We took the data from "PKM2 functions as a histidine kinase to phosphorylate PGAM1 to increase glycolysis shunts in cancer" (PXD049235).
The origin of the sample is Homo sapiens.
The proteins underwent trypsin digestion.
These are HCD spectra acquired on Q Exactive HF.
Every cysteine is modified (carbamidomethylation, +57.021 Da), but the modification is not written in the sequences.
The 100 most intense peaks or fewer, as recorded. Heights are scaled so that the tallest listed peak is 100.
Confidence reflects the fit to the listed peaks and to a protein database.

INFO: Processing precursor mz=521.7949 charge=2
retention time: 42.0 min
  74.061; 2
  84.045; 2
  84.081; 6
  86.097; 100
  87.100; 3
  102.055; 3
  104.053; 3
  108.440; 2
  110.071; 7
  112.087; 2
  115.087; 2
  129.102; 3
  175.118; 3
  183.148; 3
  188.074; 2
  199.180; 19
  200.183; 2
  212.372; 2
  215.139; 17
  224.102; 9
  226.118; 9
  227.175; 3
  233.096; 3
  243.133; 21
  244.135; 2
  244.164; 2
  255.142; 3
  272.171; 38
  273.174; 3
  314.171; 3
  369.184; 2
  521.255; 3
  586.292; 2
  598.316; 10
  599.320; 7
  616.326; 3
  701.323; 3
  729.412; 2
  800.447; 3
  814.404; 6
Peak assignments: none made
Assignment: no reliable match